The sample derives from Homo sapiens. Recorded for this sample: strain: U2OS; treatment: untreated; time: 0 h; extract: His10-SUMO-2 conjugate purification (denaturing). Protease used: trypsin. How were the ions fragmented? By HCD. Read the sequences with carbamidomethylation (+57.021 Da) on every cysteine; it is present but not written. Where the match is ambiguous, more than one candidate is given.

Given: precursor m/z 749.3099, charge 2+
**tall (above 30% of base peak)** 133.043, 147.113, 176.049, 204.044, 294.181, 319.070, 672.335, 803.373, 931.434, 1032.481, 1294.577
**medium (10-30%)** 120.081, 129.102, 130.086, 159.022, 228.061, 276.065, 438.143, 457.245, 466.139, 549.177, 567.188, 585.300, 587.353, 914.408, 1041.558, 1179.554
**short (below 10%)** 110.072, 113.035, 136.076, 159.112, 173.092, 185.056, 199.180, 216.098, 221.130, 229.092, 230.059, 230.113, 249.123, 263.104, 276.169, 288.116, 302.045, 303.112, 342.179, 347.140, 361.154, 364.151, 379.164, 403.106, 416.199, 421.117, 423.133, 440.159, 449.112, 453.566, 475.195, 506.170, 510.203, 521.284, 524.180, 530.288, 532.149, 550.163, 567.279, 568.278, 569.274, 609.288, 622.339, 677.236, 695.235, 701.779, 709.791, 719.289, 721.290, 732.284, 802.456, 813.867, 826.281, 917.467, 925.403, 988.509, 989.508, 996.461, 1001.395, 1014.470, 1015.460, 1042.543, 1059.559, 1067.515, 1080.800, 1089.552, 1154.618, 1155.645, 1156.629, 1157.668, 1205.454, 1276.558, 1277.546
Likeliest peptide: [Carbamyl]-CDFTQMSQYFK
Chance of being right: 0.99
Formula: C65H92N16O21S2
Calculated monoisotopic mass: 1496.6064 Da
Precursor mass error: -0.8 ppm
Backbone bonds with an ion: 10 of 10
Neutral mass: 1496.605 Da
Order not fixed by the main ion series: none
Identified fragments: 120.081 is immonium F, 129.102 is y(1)-H2O, 130.086 is y(1)-NH3, 133.043 is immonium C(cam), 136.076 is immonium Y, 147.113 is y(1), 176.049 is a(1), 204.044 is b(1), 216.098 is int SQ, 221.130 is int FT-CO, 230.113 is int TQ, 249.123 is int FT, 263.104 is int DF, 276.169 is y(2)-H2O, 294.181 is y(2), 319.070 is b(2), 347.140 is int QMS, 361.154 is int TQM, 364.151 is int DFT, 379.164 is int SQY, 438.143 is a(3), 457.245 is y(3), 466.139 is b(3), 475.195 is int QMSQ, 510.203 is int MSQY, 549.177 is b(4)-H2O, 567.188 is b(4), 568.278 is y(4)-NH3, 585.300 is y(4), 672.335 is y(5), 677.236 is b(5)-H2O, 803.373 is y(6), 826.281 is b(6), 914.408 is y(7)-NH3, 931.434 is y(7), 1014.470 is y(8)-H2O, 1015.460 is y(8)-NH3, 1032.481 is y(8), 1179.554 is y(9), 1276.558 is y(10)-H2O, 1277.546 is y(10)-NH3, 1294.577 is y(10)